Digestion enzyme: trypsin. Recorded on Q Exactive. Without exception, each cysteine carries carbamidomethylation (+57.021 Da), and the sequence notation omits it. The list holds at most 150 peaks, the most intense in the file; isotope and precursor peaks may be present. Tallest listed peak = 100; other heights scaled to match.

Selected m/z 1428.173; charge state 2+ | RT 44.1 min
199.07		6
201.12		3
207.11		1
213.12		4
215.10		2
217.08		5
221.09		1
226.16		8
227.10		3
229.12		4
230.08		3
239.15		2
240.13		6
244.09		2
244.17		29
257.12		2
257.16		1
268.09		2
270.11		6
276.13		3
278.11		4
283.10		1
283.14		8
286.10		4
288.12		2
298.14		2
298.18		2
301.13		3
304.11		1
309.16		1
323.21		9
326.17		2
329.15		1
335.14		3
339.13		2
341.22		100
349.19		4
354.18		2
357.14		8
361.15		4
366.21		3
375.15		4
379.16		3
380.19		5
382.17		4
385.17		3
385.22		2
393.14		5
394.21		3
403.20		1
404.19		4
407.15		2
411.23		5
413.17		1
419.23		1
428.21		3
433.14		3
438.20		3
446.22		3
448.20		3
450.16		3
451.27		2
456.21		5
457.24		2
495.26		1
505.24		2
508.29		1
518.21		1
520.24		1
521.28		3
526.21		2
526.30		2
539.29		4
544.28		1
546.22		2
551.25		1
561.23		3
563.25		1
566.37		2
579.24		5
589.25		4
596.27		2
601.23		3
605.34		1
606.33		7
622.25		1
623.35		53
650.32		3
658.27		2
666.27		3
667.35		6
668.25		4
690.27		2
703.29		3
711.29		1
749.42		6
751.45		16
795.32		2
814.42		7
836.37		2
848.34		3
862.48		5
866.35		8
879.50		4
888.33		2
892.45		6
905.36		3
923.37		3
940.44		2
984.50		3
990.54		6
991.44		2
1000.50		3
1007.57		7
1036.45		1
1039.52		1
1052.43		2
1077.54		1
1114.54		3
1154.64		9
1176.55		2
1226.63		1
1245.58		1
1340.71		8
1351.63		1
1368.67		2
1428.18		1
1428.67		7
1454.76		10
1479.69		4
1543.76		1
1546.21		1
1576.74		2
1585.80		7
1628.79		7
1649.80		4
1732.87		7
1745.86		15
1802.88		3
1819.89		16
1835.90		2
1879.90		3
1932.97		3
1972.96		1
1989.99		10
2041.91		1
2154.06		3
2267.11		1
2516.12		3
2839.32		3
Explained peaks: 244.17 y2 | 341.22 y3 | 526.30 y5 | 623.35 y6 | 751.45 y7 | 879.50 y8 | 1007.57 y9 | 1154.64 y10 | 1340.71 y11 | 1454.76 y12 | 1585.80 y13 | 1732.87 y14 | 1819.89 y15 | 1932.97 y16 | 1989.99 y17 | 2267.11 y19 | 288.12 b3 | 375.15 b4 | 589.25 b6 | 703.29 b7 | 866.35 b8 | 923.37 b9 | 226.16 y2-18 | 323.21 y3-18 | 451.27 y4-18 | 606.33 y6-17 | 862.48 y8-17 | 990.54 y9-17 | 1802.88 y15-17 | 1972.96 y17-17 | 270.11 b3-18 | 357.14 b4-18 | 456.21 b5-18 | 848.34 b8-18 | 905.36 b9-18 | 1428.18 p(2+) | 199.07 internal SE-18 | 201.12 internal IS | 215.10 internal VD | 217.08 internal SE | 221.09 internal YG | 230.08 internal DN | 257.12 internal QQ | 257.16 internal QK | 276.13 internal FQ | 278.11 internal NY | 283.14 internal PGQ | 286.10 internal SES-18 | 301.13 internal NW | 304.11 internal SES | 329.15 internal VDN | 335.14 internal NYG | 380.19 internal PGQP | 385.22 internal QQK | 393.14 internal DNY | 404.19 internal FQQ | 411.23 internal QKPG | 448.20 internal NWF | 450.16 internal DNYG | 579.24 internal FMNW
Peptide call: ASESVDNYGISFMNWFQQKPGQPPK
Posterior probability: 0.99
Monoisotopic mass: 2854.3385 Da
Backbone bonds with an ion: 19 of 24
Measured neutral mass: 2854.331 Da
Order not shown by the fragments: A1-E3, V5-D6, G21-Q22, P24-K25